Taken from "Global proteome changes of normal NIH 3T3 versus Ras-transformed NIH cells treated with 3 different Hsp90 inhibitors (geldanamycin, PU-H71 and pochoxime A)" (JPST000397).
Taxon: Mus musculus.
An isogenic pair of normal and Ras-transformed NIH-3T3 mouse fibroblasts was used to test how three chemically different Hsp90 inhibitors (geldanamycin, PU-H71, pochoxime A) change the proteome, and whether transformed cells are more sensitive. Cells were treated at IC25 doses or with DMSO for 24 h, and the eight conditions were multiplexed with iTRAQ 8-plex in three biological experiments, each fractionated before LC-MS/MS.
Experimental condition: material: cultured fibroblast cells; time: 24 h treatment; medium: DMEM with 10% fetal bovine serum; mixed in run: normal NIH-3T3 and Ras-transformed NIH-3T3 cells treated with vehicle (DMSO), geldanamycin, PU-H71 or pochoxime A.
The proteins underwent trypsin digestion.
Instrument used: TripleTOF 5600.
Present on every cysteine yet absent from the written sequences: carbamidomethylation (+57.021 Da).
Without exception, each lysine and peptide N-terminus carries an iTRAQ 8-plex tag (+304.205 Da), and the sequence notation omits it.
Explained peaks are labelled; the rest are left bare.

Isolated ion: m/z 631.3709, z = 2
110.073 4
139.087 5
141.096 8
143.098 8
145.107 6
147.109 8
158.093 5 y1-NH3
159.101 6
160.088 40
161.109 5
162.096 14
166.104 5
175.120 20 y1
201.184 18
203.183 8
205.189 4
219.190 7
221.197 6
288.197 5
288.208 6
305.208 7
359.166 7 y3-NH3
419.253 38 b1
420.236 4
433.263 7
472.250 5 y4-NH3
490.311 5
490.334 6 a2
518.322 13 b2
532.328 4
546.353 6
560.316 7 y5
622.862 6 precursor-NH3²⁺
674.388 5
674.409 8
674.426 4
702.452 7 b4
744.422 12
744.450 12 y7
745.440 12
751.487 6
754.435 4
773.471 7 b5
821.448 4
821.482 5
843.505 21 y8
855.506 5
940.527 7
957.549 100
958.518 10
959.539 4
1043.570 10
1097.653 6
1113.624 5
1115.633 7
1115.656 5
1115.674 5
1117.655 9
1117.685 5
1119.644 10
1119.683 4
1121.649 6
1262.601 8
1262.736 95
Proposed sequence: NVIAALNSR
Confidence: 0.90
Intensity explained: 22%
Bonds covered: 5 of 8
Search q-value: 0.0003
Species: Mus musculus
Precursor neutral mass: 1260.727 Da